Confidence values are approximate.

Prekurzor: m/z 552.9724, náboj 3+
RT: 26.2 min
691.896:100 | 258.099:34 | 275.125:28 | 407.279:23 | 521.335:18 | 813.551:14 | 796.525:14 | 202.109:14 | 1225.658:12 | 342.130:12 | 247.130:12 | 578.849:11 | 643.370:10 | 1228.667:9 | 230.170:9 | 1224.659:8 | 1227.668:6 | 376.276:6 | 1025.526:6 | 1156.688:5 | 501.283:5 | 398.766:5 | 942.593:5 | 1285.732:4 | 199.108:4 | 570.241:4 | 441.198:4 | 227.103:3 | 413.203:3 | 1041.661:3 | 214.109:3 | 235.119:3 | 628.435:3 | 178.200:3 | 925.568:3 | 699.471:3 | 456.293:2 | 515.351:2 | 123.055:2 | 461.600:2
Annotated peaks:
376.276 → y(1) +K(tmt)
813.551 → y(5)
407.279 → y(5)++
942.593 → y(6) +E
1041.661 → y(7) +V
521.335 → y(7)++
1156.688 → y(8) +D
578.849 → y(8)++
1285.732 → y(9) +E
643.370 → y(9)++
691.896 → y(10)++ +P
461.600 → y(10)+++
275.125 → b(2) +HH
515.351 → y(2)-NH3
628.435 → y(3)-NH3
699.471 → y(4)-NH3
796.525 → y(5)-NH3
398.766 → y(5)-NH3++
925.568 → y(6)-NH3
247.130 → a(2)
199.108 → int(PE-CO)
227.103 → int(PE)
235.119 → int(HP)
342.130 → int(PED)
441.198 → int(PEDV)
570.241 → int(PEDVE)
230.170 → whole tag
Peptide candidates: {"HHPEDVEPALRK(tmt)": "99%"}
Mods: a TMT 6/10/11-plex tag on K12; Molecular formula: C70[13C]4H118N21[15N]O21; Calculated mass: 1655.8946 Da; Matched intensity: 74%; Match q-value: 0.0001; Order taken from the database: P8-R11

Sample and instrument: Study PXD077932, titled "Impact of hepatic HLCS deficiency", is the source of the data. Material from Mus musculus was analysed. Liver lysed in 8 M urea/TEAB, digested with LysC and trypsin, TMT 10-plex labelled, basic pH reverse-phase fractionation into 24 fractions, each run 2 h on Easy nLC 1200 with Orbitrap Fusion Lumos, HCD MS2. The sample: run type: fraction series; material: liver; genotype: Hlcs floxed; time: 24 h fasted; tmt mix: eGFP-injected control and iCre-injected Hlcs liver knockout; fraction: 8. The digest was prepared with trypsin. Recorded with HCD fragmentation (instrument: Orbitrap Fusion Lumos).